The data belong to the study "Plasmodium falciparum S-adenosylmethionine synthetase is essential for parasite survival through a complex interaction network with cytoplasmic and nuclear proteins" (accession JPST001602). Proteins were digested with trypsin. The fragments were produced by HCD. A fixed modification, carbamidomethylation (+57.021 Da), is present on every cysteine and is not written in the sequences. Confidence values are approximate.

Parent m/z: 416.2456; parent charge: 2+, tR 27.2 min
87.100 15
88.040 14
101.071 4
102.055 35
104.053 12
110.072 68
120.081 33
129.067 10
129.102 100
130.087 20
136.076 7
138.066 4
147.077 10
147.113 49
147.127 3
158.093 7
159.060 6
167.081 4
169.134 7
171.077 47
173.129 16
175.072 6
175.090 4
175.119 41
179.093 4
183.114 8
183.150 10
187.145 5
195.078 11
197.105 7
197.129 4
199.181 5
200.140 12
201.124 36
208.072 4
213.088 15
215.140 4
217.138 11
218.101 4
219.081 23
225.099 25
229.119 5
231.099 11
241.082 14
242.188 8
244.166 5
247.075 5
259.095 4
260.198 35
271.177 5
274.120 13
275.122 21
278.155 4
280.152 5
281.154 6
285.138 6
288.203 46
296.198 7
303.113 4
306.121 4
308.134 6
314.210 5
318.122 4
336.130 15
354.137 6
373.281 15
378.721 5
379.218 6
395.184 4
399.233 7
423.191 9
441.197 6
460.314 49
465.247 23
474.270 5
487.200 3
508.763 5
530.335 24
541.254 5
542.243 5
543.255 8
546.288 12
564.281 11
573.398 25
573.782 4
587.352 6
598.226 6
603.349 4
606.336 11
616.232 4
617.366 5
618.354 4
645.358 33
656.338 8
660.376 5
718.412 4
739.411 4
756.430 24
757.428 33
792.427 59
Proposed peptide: EELSLLK, weak, 50% or EEISLIK, weak, 50%
Peak labels for the leading candidate: y1-H2O (129.102); y4 (460.314); y1 (147.113); a1 (102.055); y2 (260.198); y5 (573.398); y1-NH3 (130.087); y3 (373.281); b2-H2O (241.082); a2 (231.099); y2-H2O (242.188); b4-H2O (441.197); b2 (259.095)